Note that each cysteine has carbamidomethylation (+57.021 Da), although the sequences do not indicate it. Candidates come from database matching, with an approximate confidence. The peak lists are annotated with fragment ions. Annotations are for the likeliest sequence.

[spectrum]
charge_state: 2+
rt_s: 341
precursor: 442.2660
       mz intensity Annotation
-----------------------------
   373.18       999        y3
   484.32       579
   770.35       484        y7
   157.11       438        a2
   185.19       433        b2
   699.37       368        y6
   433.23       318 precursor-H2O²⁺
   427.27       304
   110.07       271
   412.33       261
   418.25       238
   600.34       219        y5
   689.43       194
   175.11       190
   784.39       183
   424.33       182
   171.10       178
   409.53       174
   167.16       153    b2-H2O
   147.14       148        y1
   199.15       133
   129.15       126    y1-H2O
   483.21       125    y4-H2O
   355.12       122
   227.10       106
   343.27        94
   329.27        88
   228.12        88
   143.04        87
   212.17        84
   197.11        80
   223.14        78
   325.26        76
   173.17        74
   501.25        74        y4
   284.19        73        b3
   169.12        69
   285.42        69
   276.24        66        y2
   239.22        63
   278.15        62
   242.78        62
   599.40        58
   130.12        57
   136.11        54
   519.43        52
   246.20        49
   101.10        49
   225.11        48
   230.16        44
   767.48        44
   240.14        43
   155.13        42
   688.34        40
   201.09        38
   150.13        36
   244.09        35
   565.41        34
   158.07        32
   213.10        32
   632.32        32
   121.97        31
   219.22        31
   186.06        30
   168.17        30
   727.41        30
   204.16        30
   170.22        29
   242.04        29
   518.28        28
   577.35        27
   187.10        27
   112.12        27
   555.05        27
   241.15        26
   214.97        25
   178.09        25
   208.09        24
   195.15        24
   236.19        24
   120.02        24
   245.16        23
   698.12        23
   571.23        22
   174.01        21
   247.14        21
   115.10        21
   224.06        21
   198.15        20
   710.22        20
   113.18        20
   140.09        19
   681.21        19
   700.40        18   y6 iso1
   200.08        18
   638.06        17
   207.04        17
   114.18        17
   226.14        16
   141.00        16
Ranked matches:
  IAVVQPEK, probability 99%
Modified residues: none; Chemical formula: C40H70N10O12; Precursor mass error: -0.0 ppm; Intensity explained: 41%; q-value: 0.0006; Neutral mass: 882.517 Da; Residues the ladder does not order: none

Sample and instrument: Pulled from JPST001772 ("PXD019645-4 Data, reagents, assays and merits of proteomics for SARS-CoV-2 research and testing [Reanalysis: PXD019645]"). Spectral libraries for DIA and PRM assays of viral proteins were also generated. Enzyme: trypsin. The spectra were recorded on Orbitrap Fusion Lumos. The fragment scans are low resolution (about ±0.5 m/z).